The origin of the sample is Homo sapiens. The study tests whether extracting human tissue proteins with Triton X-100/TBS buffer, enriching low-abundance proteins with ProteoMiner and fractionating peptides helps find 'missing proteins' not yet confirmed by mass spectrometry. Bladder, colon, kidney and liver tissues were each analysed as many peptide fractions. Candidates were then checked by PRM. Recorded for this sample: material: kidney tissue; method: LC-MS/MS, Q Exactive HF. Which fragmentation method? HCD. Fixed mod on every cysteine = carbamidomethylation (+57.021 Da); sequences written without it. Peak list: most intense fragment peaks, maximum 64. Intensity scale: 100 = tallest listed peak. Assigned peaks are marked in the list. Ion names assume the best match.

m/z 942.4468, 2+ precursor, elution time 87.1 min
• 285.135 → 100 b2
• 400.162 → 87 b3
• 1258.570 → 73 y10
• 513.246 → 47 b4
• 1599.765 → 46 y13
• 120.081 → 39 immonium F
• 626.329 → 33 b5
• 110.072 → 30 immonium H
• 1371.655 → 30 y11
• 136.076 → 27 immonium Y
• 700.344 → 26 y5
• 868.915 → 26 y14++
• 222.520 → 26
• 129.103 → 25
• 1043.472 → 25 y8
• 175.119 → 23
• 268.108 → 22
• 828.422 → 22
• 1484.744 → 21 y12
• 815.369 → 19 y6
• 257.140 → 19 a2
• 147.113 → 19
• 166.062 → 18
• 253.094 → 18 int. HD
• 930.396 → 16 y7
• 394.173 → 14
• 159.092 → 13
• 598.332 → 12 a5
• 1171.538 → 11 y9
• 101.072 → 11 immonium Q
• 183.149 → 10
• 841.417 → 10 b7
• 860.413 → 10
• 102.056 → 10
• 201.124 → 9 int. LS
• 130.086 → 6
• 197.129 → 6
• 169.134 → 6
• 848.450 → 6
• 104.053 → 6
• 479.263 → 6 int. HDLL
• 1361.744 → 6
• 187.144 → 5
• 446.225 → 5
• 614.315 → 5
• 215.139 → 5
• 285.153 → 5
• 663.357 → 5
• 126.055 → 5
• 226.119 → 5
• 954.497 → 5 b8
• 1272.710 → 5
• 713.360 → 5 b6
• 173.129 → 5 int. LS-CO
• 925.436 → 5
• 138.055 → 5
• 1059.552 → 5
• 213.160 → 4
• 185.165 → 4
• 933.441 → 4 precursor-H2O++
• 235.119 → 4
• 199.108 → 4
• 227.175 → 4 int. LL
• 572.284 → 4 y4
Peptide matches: {"FHDLLSQLDDQYSRF": "very strong, 99%"}
Mods: none | Molecular formula: C85H122N22O27 | Calculated monoisotopic mass: 1882.8850 Da | Protein: Signal transducer and activator of transcription 1-alpha/beta (STAT1, P42224) | Observed mass: 1882.879 Da